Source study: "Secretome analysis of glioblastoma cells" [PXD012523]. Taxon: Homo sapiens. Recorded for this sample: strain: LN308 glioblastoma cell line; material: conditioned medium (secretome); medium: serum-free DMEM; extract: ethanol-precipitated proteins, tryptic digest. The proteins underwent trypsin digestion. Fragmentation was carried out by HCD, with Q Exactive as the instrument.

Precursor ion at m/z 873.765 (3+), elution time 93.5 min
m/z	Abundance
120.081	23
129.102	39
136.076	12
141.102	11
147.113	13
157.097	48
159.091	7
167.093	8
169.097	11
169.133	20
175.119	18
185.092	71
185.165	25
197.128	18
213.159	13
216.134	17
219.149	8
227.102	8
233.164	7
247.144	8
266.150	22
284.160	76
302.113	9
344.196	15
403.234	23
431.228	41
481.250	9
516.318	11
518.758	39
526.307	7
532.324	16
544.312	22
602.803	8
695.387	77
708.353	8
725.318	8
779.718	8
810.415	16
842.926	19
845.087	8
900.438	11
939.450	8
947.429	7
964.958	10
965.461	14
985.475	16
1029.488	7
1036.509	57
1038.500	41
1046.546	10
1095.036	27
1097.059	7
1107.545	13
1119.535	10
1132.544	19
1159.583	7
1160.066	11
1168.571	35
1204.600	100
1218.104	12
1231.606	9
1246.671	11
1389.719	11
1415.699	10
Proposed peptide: SPVFLFEDH(+57.02)TGKPAPEDYPLFR
Probability: 65%
Other possibilities: SPVFLFEDHTGK(+57.02)PAPEDYPLFR - 10%
Same sequence; the site is what is uncertain.
Observed mass: 2618.273 Da
Assigned peaks, taking the likeliest candidate: 175.119 y1 | 532.324 y4 | 695.387 y5 | 810.415 y6 | 939.450 y7 | 1036.509 y8 | 518.758 y8^2+ | 1107.545 y9 | 1204.600 y10 | 602.803 y10^2+ | 1389.719 y12 | 842.926 y14^2+ | 900.438 y15^2+ | 964.958 y16^2+ | 1038.500 y17^2+ | 1095.036 y18^2+ | 1168.571 y19^2+ | 1218.104 y20^2+ | 185.092 b2 | 284.160 b3 | 431.228 b4 | 544.312 b5 | 1415.699 b12 | 708.353 b12^2+ | 1029.488 y17-18^2+ | 1160.066 y19-17^2+ | 266.150 b3-18 | 526.307 b5-18 | 157.097 a2 | 403.234 a4 | 516.318 a5 | 141.102 internal PA-28 | 169.097 internal PA | 169.133 internal PV-28 | 197.128 internal PV | 219.149 internal VF-28 | 227.102 internal PE | 247.144 internal VF | 344.196 internal PVF | 481.250 internal H(+57.02)TGK | 120.081 imm F | 136.076 imm Y | 965.461 y16^2+ 13C